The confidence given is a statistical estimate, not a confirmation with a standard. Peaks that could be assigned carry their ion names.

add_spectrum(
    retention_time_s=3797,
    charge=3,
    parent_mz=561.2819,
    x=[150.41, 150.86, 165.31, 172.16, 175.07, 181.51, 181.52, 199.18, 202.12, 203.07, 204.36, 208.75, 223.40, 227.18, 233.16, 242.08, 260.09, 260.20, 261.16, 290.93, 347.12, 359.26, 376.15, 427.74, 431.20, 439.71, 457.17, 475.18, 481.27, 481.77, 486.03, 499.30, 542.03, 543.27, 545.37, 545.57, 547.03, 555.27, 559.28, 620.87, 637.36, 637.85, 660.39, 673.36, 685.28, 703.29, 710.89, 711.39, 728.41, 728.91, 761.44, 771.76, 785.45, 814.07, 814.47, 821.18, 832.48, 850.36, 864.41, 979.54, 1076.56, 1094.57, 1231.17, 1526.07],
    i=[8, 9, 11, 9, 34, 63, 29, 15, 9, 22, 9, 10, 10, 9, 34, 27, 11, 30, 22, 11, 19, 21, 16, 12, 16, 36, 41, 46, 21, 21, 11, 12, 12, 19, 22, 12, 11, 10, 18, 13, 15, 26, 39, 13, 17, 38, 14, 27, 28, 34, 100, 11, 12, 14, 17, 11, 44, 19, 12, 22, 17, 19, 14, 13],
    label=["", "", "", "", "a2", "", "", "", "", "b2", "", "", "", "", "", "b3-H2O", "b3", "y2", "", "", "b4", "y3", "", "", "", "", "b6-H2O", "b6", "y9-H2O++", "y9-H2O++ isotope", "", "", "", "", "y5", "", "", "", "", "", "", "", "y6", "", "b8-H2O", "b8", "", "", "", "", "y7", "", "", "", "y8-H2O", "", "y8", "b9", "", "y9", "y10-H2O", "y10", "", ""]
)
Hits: {"DSGSGAIDFATDSVVLK": "near certain, 99%"}
Theoretical neutral mass: 1680.8206 Da
Bonds covered: 12 of 16
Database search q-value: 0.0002
Protein match: Uncharacterized protein (CHLRE_09g406600v5, A8J7S1)
Order not shown by the fragments: D1-S2, G5-A6, S13-V14, L16-K17

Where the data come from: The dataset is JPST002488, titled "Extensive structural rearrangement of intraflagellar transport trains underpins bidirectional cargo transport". The sample was taken from Chlamydomonas reinhardtii. Recorded for this sample: strain: CC-4422 (dhc1b-3, mt+); genotype: dhc1b-3 temperature-sensitive dynein-2 heavy chain mutant; material: cilia; treatment: 34 °C for 10 hours, in situ DSSO cross-linking; medium: Tris-acetate-phosphate (TAP); extract: DSSO cross-linked peptides, size exclusion chromatography fraction; fraction: SEC C4. Proteins were cut into peptides with trypsin. Acquisition instrument: Orbitrap Eclipse.